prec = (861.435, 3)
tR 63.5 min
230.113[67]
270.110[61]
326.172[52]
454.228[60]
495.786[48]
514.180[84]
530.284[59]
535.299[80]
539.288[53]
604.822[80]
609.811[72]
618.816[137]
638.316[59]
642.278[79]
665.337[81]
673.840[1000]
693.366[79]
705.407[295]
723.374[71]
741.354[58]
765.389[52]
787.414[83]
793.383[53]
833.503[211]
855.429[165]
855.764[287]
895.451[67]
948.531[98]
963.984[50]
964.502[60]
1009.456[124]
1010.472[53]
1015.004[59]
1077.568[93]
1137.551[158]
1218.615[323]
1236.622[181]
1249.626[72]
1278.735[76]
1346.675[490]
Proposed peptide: [Gln->pyro-Glu]-QLTQTTHTDKVPGDEDKGINVFR (99%)
Formula: C111H176N32O39; Theoretical neutral mass: 2581.2772 Da; Explained intensity: 90%; Cleavages seen: 13 of 22; From protein: Proliferation marker protein Ki-67 (MKI67, P46013); Location: 2139-2161
Peaks accounted for:
- 673.840: y12^2
- 1346.675: y12
- 1218.615: b11-18
- 705.407: y6
- 855.764: p-17^3
- 833.503: y7
- 1236.622: b11
- 855.429: p-18^3
- 1137.551: b10
- 618.816: b11^2
- 1009.456: b9
- 948.531: y8
- 1077.568: y9
- 514.180: int PGDED
- 787.414: y14^2
- 665.337: y12-17^2
- 535.299: y4
- 642.278: int PGDEDK
- 1249.626: y11
- 609.811: b11-18^2
- 723.374: y13^2
- 230.113: int TQ
- 895.451: y16^2
- 270.110: int PGD
- 454.228: b4
- 530.284: y9-18^2
- 638.316: b6-18
- 793.383: b7
- 539.288: y9^2
- 326.172: b3
- 765.389: a7
- 963.984: y17^2

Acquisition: Origin (species): Homo sapiens. Sample details: treatment: SP1 motif DNA; method: label-free; digestion: trypsin and LysC. Digest: trypsin. Dissociation method: HCD.